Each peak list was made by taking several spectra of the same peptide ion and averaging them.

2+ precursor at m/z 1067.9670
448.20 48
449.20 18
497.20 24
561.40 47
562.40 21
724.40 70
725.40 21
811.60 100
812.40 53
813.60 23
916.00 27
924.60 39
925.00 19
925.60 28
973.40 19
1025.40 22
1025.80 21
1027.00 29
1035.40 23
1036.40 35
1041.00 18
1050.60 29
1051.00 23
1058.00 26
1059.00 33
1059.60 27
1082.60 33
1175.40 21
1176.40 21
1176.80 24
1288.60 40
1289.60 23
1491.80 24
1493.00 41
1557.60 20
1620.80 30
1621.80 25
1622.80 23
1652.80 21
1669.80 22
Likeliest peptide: EGTQVEM[+15.9949]DM[+15.9949]GTLSYLSEGR
Conf.: 0.99
Calculated mass: 2133.9195 Da
Share of listed intensity explained: 54%
Interpreted peaks:
448.20,y4
449.20,y4 isotope
497.20,b5-18
561.40,y5
562.40,y5 isotope
724.40,y6
725.40,y6 isotope
811.60,y7
812.40,y7 isotope
924.60,y8
1025.80,y9
1035.40,b9-18
1059.00,p-18^2
1082.60,y10
1491.80,y13
1620.80,y14
1621.80,y14 isotope
1669.80,b15-18

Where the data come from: Sample origin: Danio rerio. Fragmentation type: CID. The fragment scans are low resolution (about ±0.5 m/z).